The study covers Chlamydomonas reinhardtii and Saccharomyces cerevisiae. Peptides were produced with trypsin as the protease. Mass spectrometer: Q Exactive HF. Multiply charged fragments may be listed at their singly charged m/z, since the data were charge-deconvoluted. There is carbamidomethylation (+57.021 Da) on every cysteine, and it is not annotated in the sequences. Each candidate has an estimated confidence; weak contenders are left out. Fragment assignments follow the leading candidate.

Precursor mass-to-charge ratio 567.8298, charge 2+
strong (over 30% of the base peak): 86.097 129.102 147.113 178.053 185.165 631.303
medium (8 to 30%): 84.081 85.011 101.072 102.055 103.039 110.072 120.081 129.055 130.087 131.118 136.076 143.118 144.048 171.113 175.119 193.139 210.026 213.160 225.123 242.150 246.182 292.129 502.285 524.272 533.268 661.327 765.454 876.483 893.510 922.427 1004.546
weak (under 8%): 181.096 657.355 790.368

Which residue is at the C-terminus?
That is lysine (K).

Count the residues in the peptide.
It contains 9 residues.

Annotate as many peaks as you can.
y1	147.11
y4	524.27
y6	765.45
y7	893.51
b2	242.15
y1-H2O	129.10
y1-NH3	130.09
y7-NH3	876.48
y8-NH3	1004.55
y8-H2O++	502.29
b2-NH3	225.12
imm K-NH3	84.08
imm L/I	86.10
imm Q	101.07
imm E	102.06
imm F	120.08

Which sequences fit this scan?
IQQLKETFK
Match probability: 99%

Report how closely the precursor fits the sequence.
Computed m/z 567.8295, giving +0.5 ppm error.

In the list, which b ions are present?
b2.

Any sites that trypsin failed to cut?
No cut occurred after K5, so the count is 1.